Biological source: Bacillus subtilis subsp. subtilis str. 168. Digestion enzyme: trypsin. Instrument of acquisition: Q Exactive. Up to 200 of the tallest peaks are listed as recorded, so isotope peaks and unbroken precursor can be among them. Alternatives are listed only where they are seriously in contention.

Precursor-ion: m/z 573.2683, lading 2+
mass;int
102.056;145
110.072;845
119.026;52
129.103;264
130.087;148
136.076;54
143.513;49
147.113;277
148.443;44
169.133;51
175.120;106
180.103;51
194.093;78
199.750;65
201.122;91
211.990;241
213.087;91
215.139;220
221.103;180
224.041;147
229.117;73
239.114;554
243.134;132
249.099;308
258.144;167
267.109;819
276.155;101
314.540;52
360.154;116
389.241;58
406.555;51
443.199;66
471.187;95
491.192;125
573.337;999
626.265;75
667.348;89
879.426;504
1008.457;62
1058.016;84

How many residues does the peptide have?
It has 9 residues.

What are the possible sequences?
HEPDFMLEK [99%]

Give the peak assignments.
147.113: y1+
276.155: y2+
389.241: y3+
667.348: y5+
879.426: y7+
267.109: b2+
129.103: y1-H2O+
130.087: y1-NH3+
258.144: y2-H2O+
249.099: b2-H2O+
239.114: a2+
213.087: PD internal
215.139: LE-CO internal
243.134: LE internal
360.154: PDF internal
491.192: PDFM internal
102.056: immonium E
110.072: immonium H

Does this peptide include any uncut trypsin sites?
No missed cleavages.

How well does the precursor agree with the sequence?
The calculated m/z is 573.2684, so the error is -0.2 ppm.

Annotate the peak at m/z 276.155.
m/z 276.155 = y2+; the last 2 residues (EK), charge 1+.

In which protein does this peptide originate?
Pyrophosphatase PpaX (ppaX, Q9JMQ2), residues 197 to 205.